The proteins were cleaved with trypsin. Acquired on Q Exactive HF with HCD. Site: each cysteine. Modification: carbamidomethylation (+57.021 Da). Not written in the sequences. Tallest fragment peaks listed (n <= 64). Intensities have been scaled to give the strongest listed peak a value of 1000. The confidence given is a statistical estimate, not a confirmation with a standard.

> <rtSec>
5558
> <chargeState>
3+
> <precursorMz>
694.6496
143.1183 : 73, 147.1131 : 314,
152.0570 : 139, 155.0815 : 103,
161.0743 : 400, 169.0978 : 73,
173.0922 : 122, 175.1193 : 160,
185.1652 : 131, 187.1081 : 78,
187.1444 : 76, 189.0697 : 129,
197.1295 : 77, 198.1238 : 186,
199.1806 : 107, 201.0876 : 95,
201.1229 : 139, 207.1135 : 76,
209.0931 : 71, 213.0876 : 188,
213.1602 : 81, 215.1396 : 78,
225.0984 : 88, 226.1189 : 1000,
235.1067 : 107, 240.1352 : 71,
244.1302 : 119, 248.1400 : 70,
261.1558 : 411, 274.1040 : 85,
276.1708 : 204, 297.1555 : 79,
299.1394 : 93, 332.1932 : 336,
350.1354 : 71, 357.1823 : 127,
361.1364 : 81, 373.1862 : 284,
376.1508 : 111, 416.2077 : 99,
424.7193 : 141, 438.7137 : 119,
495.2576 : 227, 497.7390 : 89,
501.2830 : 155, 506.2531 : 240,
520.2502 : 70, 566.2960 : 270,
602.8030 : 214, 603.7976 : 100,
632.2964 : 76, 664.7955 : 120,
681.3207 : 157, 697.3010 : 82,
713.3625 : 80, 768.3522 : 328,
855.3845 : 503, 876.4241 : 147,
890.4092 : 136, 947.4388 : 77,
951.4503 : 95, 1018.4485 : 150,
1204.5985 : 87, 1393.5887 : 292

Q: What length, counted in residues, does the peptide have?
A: 18 amino acid residues.

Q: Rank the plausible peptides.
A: GMPQFKPDYYSSDAYANK (99%)

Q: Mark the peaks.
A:
- y1, 147.1131
- y2, 261.1558
- y3, 332.1932
- y4, 495.2576
- y5, 566.2960
- y6, 681.3207
- y7, 768.3522
- y8, 855.3845
- y9, 1018.4485
- y12, 1393.5887
- y12^2+, 697.3010
- y16^2+, 947.4388
- b2, 189.0697
- y2-17, 244.1302
- a2, 161.0743
- internal SDA, 274.1040
- internal DAY, 350.1354
- internal SSDA, 361.1364
- internal PQF, 373.1862
- internal PDY, 376.1508
- internal PQFK, 501.2830
- internal PQFKPD, 713.3625

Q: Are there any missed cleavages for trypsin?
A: Count: 0.